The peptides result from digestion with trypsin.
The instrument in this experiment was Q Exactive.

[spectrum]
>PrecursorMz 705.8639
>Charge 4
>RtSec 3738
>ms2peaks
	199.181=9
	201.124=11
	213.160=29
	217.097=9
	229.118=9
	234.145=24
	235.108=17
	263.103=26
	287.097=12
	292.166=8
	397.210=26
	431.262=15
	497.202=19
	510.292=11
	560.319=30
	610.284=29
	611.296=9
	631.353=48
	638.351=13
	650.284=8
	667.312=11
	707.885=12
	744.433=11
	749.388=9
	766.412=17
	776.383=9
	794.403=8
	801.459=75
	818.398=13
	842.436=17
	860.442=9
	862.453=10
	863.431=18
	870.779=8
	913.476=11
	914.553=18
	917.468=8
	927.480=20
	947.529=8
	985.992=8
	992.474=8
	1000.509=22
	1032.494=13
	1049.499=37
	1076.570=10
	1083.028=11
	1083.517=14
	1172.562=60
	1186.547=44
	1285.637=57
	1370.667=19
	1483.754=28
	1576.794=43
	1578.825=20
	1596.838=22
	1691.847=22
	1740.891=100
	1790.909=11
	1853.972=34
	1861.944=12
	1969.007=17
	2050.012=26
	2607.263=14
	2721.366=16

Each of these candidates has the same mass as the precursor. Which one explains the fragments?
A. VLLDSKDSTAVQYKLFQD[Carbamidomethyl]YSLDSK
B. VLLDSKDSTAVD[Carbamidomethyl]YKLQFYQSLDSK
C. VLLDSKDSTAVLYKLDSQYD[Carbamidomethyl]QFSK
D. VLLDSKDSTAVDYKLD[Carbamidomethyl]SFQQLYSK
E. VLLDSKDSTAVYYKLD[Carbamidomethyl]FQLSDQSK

D, peptide VLLDSKDSTAVDYKLD[Carbamidomethyl]SFQQLYSK.

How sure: fairly high, 90%
Ion assignments: 213.160 = b2, 234.145 = y2, 397.210 = y3, 510.292 = y4, 638.351 = y5, 749.388 = y6-NH3, 766.412 = y6, 913.476 = y7, 1000.509 = y8, 1083.028 = y18²⁺, 1172.562 = y9, 1285.637 = y10, 1576.794 = y12, 1691.847 = y13, 1790.909 = y14, 1861.944 = y15, 2050.012 = y17, 2721.366 = y23